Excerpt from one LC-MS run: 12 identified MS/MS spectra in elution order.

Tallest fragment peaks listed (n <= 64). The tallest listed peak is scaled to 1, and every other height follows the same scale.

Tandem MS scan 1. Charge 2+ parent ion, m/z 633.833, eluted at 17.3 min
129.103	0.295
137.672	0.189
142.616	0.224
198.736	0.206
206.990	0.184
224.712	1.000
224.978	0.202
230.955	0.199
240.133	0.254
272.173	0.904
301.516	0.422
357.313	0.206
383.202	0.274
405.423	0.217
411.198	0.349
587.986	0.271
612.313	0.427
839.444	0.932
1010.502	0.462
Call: KQGNPVAGGGEPR
Match confidence: very likely, 90%
Other candidates: none found
Matched intensity: 44%; Cleavages seen: 3 of 12
Ions assigned: 272.173 -> y2 | 839.444 -> y9 | 1010.502 -> y11 | 383.202 -> y3-H2O | 240.133 -> b2-NH3 | 411.198 -> b4-NH3

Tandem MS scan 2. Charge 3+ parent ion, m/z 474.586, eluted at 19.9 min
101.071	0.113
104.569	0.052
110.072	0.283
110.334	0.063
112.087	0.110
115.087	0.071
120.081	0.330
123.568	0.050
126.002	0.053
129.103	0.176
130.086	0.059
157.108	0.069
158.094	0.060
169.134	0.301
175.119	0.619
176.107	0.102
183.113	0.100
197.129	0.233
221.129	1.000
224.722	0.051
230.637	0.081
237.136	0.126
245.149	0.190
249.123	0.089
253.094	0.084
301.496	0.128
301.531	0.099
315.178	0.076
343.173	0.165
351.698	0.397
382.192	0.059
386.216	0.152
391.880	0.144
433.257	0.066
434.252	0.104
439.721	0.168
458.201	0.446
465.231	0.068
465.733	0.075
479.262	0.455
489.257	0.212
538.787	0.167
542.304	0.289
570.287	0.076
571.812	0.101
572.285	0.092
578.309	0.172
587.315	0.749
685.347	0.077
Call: TFPVVHHDGTRR
Match confidence: near certain, 99%
Other candidates: none found
Matched intensity: 58%; Cleavages seen: 6 of 11
Ions assigned: 175.119 -> y1 | 245.149 -> y4++ | 439.721 -> y7++ | 489.257 -> y8++ | 538.787 -> y9++ | 587.315 -> y10++ | 391.880 -> y10+++ | 249.123 -> b2 | 157.108 -> y1-H2O | 158.094 -> y1-NH3 | 578.309 -> y10-H2O++ | 221.129 -> a2 | 169.134 -> internal PV-CO | 197.129 -> internal PV | 237.136 -> internal VH | 253.094 -> internal HD | 315.178 -> internal GTR | 433.257 -> internal PVVH | 110.072 -> imm. H | 112.087 -> imm. R-NH3 | 120.081 -> imm. F

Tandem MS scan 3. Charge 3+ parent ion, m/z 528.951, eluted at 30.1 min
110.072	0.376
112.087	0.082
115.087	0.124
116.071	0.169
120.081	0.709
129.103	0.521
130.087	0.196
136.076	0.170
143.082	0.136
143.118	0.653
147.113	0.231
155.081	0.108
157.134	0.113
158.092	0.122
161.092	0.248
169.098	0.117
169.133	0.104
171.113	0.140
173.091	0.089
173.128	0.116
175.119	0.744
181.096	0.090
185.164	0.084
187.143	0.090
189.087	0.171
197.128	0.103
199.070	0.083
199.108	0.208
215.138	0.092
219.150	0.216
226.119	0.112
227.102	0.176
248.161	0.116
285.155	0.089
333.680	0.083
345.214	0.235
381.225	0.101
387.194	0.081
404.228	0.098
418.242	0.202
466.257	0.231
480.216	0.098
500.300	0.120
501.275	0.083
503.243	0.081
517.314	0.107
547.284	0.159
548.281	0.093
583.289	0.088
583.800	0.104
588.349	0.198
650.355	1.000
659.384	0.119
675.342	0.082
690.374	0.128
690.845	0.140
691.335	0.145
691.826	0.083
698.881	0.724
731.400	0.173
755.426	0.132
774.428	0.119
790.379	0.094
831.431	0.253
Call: TSPPVRTDALETAAR
Match confidence: very likely, 90%
Other candidates: none found
Matched intensity: 33%; Cleavages seen: 6 of 14
Ions assigned: 175.119 -> y1 | 418.242 -> y4 | 547.284 -> y5 | 731.400 -> y7 | 650.355 -> y12++ | 698.881 -> y13++ | 466.257 -> y13+++ | 189.087 -> b2 | 158.092 -> y1-NH3 | 690.374 -> y13-NH3++ | 161.092 -> a2 | 112.087 -> imm. R-NH3

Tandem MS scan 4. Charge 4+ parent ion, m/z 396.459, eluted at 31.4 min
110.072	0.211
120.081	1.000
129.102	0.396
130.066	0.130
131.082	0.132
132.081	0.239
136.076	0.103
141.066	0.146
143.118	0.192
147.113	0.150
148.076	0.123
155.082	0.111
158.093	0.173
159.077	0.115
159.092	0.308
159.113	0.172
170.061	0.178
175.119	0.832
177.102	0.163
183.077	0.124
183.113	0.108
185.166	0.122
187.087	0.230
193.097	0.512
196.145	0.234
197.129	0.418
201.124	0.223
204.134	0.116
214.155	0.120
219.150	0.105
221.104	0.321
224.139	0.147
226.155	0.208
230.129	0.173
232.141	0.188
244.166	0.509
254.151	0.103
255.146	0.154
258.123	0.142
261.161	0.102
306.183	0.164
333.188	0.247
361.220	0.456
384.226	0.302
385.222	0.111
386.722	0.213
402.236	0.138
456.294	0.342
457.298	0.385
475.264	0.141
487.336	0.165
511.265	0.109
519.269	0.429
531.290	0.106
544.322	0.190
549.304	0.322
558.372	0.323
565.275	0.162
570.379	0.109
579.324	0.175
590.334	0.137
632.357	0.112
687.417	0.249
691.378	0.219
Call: AWLDRHGVDTASVR
Match confidence: very likely, 90%
Other candidates: none found
Matched intensity: 18%; Cleavages seen: 4 of 13
Ions assigned: 175.119 -> y1 | 361.220 -> y3 | 549.304 -> y10++ | 258.123 -> b2 | 158.093 -> y1-NH3 | 230.129 -> a2 | 110.072 -> imm. H | 159.092 -> imm. W

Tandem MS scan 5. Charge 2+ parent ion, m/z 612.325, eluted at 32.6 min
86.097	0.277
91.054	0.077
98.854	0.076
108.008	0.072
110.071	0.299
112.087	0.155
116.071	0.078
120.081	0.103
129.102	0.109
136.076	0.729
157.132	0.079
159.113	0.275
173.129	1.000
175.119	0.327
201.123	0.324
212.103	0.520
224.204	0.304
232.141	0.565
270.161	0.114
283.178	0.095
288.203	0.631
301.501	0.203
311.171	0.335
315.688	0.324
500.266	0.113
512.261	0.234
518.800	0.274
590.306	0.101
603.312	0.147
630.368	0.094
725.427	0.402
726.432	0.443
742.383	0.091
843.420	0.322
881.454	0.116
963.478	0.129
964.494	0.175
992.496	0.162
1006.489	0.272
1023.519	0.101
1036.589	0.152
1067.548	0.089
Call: SIYTEIREGR
Match confidence: very likely, 90%
Other candidates: none found
Matched intensity: 49%; Cleavages seen: 4 of 9
Ions assigned: 175.119 -> y1 | 232.141 -> y2 | 630.368 -> y5 | 315.688 -> y5++ | 1023.519 -> y8 | 512.261 -> y8++ | 201.123 -> b2 | 992.496 -> b8 | 742.383 -> y6-NH3 | 843.420 -> y7-NH3 | 1006.489 -> y8-NH3 | 173.129 -> a2 | 603.312 -> precursor-H2O++ | 86.097 -> imm. L/I | 112.087 -> imm. R-NH3 | 136.076 -> imm. Y

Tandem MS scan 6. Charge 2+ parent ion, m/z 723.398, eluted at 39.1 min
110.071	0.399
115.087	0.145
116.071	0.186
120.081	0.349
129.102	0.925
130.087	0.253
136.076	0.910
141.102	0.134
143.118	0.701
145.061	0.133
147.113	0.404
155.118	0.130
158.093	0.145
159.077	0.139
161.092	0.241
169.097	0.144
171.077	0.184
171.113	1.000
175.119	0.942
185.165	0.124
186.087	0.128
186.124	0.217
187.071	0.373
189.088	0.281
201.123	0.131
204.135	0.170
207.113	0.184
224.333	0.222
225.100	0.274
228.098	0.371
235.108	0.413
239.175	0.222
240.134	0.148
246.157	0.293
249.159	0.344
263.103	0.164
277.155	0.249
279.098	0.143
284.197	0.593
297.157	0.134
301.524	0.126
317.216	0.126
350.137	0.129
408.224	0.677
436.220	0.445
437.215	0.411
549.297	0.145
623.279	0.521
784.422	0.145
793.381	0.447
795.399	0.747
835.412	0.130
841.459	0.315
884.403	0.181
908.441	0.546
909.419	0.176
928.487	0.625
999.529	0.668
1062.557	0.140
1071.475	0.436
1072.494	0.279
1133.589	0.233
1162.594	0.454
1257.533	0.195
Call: AVIYASGGTGKFFK
Match confidence: near certain, 99%
Other candidates: none found
Matched intensity: 36%; Cleavages seen: 6 of 13
Ions assigned: 147.113 -> y1 | 841.459 -> y8 | 928.487 -> y9 | 999.529 -> y10 | 1162.594 -> y11 | 171.113 -> b2 | 284.197 -> b3 | 129.102 -> y1-H2O | 130.087 -> y1-NH3 | 277.155 -> y2-NH3 | 143.118 -> a2 | 120.081 -> imm. F | 136.076 -> imm. Y

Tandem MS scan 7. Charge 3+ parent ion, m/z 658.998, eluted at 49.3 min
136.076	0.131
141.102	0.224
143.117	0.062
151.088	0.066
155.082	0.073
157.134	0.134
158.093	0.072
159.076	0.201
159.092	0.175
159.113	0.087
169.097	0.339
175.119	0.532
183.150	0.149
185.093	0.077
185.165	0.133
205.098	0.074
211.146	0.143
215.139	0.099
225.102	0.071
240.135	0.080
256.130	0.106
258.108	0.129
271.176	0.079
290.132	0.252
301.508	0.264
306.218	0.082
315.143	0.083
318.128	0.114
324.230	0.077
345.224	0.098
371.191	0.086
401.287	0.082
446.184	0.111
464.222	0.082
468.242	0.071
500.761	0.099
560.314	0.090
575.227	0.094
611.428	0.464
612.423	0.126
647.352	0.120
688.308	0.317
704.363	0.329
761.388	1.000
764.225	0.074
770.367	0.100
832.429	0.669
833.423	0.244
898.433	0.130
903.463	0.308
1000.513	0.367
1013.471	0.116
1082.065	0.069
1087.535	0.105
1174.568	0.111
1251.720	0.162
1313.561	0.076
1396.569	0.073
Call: MWGAEIISSPAAGGSNTAVR
Match confidence: near certain, 99%
Other candidates: none found
Matched intensity: 62%; Cleavages seen: 15 of 19
Ions assigned: 175.119 -> y1 | 345.224 -> y3 | 560.314 -> y5 | 647.352 -> y6 | 704.363 -> y7 | 761.388 -> y8 | 832.429 -> y9 | 903.463 -> y10 | 1000.513 -> y11 | 500.761 -> y11++ | 1087.535 -> y12 | 1174.568 -> y13 | 318.128 -> b2 | 446.184 -> b4 | 575.227 -> b5 | 688.308 -> b6 | 158.093 -> y1-NH3 | 290.132 -> a2 | 141.102 -> internal PA-CO | 169.097 -> internal PA | 185.093 -> internal SP | 240.135 -> internal PAA | 256.130 -> internal SPA | 258.108 -> internal GAE | 315.143 -> internal WGA | 371.191 -> internal GAEI | 159.092 -> imm. W

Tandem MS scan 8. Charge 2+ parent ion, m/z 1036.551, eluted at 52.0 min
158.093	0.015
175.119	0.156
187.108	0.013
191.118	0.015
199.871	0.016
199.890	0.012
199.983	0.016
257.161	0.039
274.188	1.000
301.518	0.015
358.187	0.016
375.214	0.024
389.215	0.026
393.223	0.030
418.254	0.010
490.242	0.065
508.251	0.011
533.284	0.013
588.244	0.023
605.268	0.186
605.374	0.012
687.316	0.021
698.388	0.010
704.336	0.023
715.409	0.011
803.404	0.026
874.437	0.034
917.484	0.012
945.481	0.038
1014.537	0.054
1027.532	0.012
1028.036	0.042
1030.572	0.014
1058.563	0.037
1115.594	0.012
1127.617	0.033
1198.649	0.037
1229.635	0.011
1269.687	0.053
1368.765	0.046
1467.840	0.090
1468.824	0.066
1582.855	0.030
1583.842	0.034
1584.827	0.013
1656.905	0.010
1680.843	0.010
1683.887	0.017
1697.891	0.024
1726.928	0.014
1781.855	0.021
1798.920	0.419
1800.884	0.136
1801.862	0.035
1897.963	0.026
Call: AFRDDVVAAIGNQNLVDVR
Match confidence: near certain, 99%
Other candidates: none found
Matched intensity: 85%; Cleavages seen: 15 of 18
Ions assigned: 175.119 -> y1 | 274.188 -> y2 | 389.215 -> y3 | 715.409 -> y6 | 1014.537 -> y9 | 1127.617 -> y10 | 1198.649 -> y11 | 1269.687 -> y12 | 1368.765 -> y13 | 1467.840 -> y14 | 1582.855 -> y15 | 1697.891 -> y16 | 375.214 -> b3 | 490.242 -> b4 | 605.268 -> b5 | 704.336 -> b6 | 803.404 -> b7 | 874.437 -> b8 | 945.481 -> b9 | 1058.563 -> b10 | 1115.594 -> b11 | 1229.635 -> b12 | 1584.827 -> b15 | 1683.887 -> b16 | 1798.920 -> b17 | 1897.963 -> b18 | 158.093 -> y1-NH3 | 257.161 -> y2-NH3 | 698.388 -> y6-NH3 | 1680.843 -> y16-NH3 | 358.187 -> b3-NH3 | 588.244 -> b5-NH3 | 687.316 -> b6-NH3 | 191.118 -> a2 | 917.484 -> a9 | 1030.572 -> a10 | 1027.532 -> precursor-H2O++ | 1028.036 -> precursor-NH3++

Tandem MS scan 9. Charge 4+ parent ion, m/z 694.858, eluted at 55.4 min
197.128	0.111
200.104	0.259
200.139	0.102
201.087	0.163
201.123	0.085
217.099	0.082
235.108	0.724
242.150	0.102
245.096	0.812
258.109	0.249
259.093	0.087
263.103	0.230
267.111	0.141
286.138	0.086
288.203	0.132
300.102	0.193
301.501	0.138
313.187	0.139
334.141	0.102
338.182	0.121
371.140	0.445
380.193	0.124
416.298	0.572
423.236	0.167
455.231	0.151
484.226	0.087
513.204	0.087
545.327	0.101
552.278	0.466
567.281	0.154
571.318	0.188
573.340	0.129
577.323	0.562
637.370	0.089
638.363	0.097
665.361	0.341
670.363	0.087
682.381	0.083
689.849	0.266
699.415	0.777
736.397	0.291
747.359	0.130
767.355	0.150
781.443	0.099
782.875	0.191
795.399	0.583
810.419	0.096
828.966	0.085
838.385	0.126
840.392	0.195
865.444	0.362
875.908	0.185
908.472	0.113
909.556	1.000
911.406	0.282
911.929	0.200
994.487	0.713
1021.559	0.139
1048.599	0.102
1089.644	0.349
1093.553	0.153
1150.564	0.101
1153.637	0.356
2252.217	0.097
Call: TAIHEIAEEVGEASWPM[Oxidation]PLPADLRK
Match confidence: near certain, 99%
Other candidates: none found
Matched intensity: 57%; Cleavages seen: 13 of 24
Ions assigned: 416.298 -> y3 | 699.415 -> y6 | 909.556 -> y8 | 1153.637 -> y10 | 577.323 -> y10++ | 670.363 -> y11++ | 423.236 -> b4 | 552.278 -> b5 | 665.361 -> b6 | 736.397 -> b7 | 865.444 -> b8 | 994.487 -> b9 | 1093.553 -> b10 | 1150.564 -> b11 | 200.139 -> y3-NH3++ | 682.381 -> y6-NH3 | 1089.644 -> y10-CH4SO | 545.327 -> y10-CH4SO++ | 638.363 -> y11-CH4SO++ | 637.370 -> a6 | 201.087 -> internal AE | 217.099 -> internal PM[Oxidation]-CO | 245.096 -> internal PM[Oxidation] | 258.109 -> internal GEA | 259.093 -> internal EE | 267.111 -> internal HE | 286.138 -> internal EVG | 380.193 -> internal IHE | 455.231 -> internal PM[Oxidation]PL

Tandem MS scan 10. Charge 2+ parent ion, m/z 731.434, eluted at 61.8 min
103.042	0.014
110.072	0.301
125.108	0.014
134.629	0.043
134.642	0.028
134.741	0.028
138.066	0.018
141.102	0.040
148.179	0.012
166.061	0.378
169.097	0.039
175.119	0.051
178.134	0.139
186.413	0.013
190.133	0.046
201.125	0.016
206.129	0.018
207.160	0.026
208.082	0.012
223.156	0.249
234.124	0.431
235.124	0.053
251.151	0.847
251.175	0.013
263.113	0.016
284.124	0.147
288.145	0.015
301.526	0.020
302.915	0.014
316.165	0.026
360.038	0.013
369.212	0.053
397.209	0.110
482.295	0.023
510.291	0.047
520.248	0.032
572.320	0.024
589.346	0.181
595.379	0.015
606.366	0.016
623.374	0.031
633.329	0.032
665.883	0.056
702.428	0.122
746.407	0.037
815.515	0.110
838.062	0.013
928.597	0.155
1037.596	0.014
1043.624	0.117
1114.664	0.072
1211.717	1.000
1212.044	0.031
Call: LHPADLILPAFVR
Match confidence: near certain, 99%
Other candidates: none found
Matched intensity: 70%; Cleavages seen: 8 of 12
Ions assigned: 175.119 -> y1 | 589.346 -> y5 | 702.428 -> y6 | 815.515 -> y7 | 928.597 -> y8 | 1043.624 -> y9 | 1114.664 -> y10 | 1211.717 -> y11 | 606.366 -> y11++ | 251.151 -> b2 | 572.320 -> y5-NH3 | 665.883 -> y12-H2O++ | 223.156 -> a2 | 141.102 -> internal PA-CO | 169.097 -> internal PA | 284.124 -> internal PAD | 316.165 -> internal PAF | 397.209 -> internal PADL | 510.291 -> internal PADLI | 623.374 -> internal PADLIL | 110.072 -> imm. H

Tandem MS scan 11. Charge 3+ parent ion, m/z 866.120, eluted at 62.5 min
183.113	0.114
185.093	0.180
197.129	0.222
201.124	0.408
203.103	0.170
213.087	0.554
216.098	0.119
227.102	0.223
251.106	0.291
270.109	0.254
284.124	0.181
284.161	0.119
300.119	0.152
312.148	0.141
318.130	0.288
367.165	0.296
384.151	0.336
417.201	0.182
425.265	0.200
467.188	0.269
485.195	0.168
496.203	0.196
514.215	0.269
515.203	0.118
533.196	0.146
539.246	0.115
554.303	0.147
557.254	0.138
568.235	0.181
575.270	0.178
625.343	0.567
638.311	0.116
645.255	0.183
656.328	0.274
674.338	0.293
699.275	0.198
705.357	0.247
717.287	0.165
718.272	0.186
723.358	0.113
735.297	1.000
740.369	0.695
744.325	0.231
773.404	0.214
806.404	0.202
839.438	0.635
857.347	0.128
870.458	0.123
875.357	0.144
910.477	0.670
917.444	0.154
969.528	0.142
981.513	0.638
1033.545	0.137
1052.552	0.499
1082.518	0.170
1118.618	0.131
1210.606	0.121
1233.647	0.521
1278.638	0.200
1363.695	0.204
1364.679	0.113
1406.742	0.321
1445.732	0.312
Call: SLLNTPLHELDPDVAAAVDAELHR
Match confidence: near certain, 99%
Other candidates: none found
Matched intensity: 37%; Cleavages seen: 12 of 23
Ions assigned: 425.265 -> y3 | 554.303 -> y4 | 625.343 -> y5 | 740.369 -> y6 | 839.438 -> y7 | 910.477 -> y8 | 981.513 -> y9 | 1052.552 -> y10 | 1363.695 -> y13 | 201.124 -> b2 | 1118.618 -> b10 | 1233.647 -> b11 | 1445.732 -> b13 | 183.113 -> b2-H2O | 870.458 -> b17-H2O++ | 705.357 -> internal PLHELD

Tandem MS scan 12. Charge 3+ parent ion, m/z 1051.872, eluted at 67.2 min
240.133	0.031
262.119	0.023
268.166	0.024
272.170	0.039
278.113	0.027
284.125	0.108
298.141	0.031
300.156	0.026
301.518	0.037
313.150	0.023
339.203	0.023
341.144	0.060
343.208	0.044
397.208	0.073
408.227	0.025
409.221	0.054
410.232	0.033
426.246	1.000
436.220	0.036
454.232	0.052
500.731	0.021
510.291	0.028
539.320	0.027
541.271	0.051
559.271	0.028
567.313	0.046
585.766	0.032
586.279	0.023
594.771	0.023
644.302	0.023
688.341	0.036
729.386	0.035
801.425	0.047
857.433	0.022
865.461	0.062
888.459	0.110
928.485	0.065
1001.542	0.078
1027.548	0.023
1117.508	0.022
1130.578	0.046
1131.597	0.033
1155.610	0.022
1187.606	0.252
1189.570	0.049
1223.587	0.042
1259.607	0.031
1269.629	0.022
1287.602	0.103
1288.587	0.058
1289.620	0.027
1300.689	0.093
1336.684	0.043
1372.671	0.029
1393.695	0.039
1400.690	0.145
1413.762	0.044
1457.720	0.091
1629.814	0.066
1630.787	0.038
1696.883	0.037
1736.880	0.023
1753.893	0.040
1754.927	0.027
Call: TSPDGRENM[Oxidation]LAVLGPGELIGELSLFDPGPR
Match confidence: near certain, 99%
Other candidates: none found
Matched intensity: 72%; Cleavages seen: 16 of 29
Ions assigned: 272.170 -> y2 | 426.246 -> y4 | 541.271 -> y5 | 688.341 -> y6 | 801.425 -> y7 | 888.459 -> y8 | 1001.542 -> y9 | 1130.578 -> y10 | 1187.606 -> y11 | 1300.689 -> y12 | 1413.762 -> y13 | 1696.883 -> y16 | 1753.893 -> y17 | 1117.508 -> b10 | 594.771 -> b11++ | 1287.602 -> b12 | 644.302 -> b12++ | 1400.690 -> b13 | 1457.720 -> b14 | 409.221 -> y4-NH3 | 436.220 -> y8-NH3++ | 1736.880 -> y17-NH3 | 585.766 -> b11-H2O++ | 1336.684 -> b13-CH4SO | 1259.607 -> a12 | 268.166 -> internal LGP | 284.125 -> internal PGE | 300.156 -> internal GEL | 341.144 -> internal GPGE | 397.208 -> internal PGEL | 510.291 -> internal PGELI | 567.313 -> internal PGELIG

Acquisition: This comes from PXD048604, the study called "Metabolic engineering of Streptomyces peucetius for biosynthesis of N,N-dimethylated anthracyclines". Sample species: Streptomyces peucetius subsp. caesius. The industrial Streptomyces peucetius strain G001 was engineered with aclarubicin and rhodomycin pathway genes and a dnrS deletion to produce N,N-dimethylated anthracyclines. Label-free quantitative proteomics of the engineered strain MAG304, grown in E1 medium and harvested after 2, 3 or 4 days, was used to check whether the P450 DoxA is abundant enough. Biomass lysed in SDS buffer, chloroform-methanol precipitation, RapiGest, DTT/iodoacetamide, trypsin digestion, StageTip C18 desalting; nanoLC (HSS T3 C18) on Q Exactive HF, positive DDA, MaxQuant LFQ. The digesting enzyme was trypsin. Mass spectrometer Q Exactive HF, fragmentation HCD.